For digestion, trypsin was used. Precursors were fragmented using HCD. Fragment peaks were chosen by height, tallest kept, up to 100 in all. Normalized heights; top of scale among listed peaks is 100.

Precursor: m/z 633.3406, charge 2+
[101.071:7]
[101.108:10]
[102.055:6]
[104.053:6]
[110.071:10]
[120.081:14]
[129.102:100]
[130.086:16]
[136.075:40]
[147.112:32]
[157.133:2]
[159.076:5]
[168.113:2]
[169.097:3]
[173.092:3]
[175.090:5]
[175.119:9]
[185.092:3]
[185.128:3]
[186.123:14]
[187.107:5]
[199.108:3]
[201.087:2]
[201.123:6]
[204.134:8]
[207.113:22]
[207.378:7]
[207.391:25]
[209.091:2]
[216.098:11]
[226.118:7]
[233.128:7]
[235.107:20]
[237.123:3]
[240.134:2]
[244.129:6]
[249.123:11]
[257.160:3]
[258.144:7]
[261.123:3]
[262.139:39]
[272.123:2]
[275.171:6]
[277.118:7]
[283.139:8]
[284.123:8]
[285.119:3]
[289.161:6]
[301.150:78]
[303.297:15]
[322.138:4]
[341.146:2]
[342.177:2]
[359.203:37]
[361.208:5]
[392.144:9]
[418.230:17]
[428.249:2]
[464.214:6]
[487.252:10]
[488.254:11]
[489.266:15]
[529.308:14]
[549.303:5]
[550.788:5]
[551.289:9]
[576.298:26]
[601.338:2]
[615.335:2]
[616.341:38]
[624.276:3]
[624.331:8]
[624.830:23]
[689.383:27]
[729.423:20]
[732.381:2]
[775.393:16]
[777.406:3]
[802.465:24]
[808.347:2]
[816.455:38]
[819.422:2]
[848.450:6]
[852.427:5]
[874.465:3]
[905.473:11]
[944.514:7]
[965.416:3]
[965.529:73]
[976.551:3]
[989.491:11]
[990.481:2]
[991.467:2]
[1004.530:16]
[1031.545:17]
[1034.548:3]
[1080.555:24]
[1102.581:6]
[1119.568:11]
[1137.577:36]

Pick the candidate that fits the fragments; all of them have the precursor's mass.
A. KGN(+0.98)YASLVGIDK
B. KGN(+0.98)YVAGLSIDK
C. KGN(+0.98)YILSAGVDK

C
Ion types: b and y; matched: 11 for A, 11 for B and 19 for C.

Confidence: firm
What each peak is:
y1+: 147.112
y2+: 262.139
y3+: 361.208
y4+: 418.230
y5+: 489.266
y6+: 576.298
y7+: 689.383
y8+: 802.465
y9+: 965.529
y10+: 1080.555
y11+: 1137.577
b2+: 186.123
b3+: 301.150
b4+: 464.214
b7+: 777.406
b8+: 848.450
b9+: 905.473
b10+: 1004.530
b11+: 1119.568
y1-H2O+: 129.102
y1-NH3+: 130.086
y2-H2O+: 244.129
b2-H2O+: 168.113
b2-NH3+: 169.097
b3-H2O+: 283.139
b3-NH3+: 284.123
a1+: 101.108
a10+: 976.551
prec-H2O++: 624.331
prec-NH3++: 624.830
int SA: 159.076
int LS: 201.123
int SAG: 216.098
int GVD: 272.123
Imm-Y: 136.075